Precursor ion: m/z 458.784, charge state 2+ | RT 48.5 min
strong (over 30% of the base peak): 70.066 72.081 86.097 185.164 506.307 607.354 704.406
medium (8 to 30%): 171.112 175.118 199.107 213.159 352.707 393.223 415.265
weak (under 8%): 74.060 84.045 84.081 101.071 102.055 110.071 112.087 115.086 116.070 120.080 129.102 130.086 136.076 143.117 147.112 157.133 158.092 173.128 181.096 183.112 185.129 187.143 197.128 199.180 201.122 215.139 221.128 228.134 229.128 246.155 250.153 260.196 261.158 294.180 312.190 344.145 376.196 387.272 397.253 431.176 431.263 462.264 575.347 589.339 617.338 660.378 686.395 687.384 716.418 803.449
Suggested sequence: LVPTLFAR (prob. 0.99)
Modified residues: none
Formula: C44H73N11O10
Bond coverage: 6 of 7
From protein: NADH:ubiquinone oxidoreductase intermediate-associated protein 30 domain-containing protein (PHATRDRAFT_49580, B7GB40)
Taxon: Phaeodactylum tricornutum
Annotation:
ion	m/z
immonium L/I	86.097
immonium P	70.066
a_2	185.164
y_6	704.406
y_5	607.354
immonium V	72.081
y_4	506.307
y_6++	352.707
internal-PT-CO	171.112
y_1	175.118
internal-PT	199.107
y_3	393.223
b_2	213.159
internal-PT-H2O	181.096
immonium F	120.080
internal-PTL-H2O	294.180
y_1-NH3	158.092
y_2	246.155
y_3-NH3	376.196
immonium T	74.060
y_6-H2O	686.395
y_6-NH3	687.384
internal-PTL	312.190
internal-TL	215.139
y_2-NH3	229.128
y_5-H2O	589.339
immonium R-NH3	112.087
internal-LF	261.158
internal-VP	197.128
internal-TL-CO	187.143

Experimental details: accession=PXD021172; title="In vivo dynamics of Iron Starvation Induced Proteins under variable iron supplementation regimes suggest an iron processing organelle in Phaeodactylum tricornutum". This one is from Phaeodactylum tricornutum. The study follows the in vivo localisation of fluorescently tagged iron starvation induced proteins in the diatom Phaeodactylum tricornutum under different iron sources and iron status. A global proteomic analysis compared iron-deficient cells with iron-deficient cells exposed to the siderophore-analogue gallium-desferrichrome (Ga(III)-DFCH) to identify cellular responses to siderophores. Sample conditions: material: cells. Digested with trypsin. Acquired on Q Exactive Plus.